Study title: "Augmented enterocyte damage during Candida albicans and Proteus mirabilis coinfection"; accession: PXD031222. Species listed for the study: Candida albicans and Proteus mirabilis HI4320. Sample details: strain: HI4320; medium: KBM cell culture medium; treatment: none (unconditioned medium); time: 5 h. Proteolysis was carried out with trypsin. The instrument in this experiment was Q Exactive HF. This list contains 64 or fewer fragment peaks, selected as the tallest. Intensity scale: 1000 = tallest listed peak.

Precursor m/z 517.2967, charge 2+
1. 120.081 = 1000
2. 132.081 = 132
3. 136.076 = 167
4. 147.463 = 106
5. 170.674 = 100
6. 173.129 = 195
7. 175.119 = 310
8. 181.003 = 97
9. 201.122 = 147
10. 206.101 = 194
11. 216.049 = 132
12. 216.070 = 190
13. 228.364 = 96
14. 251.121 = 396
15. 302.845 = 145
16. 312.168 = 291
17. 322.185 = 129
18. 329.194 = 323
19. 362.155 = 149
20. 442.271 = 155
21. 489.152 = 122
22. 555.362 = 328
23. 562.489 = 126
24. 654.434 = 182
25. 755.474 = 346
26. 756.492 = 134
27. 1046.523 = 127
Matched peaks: immonium F 120.08; TV-CO internal 173.13; y1+ 175.12; TV internal 201.12; a2+ 251.12; y3-NH3+ 312.17; y3+ 329.19; b3-H2O+ 362.16; y4+ 442.27; y5+ 555.36; y6+ 654.43; y7+ 755.47
Assignment: MFTVIIPGR
Probability correct: 0.99
PTMs: none
Precursor error: -0.2 ppm
Bond coverage: 6 of 8
Observed mass: 1032.579 Da
Order not fixed by the main ion series: M1-F2, P7-G8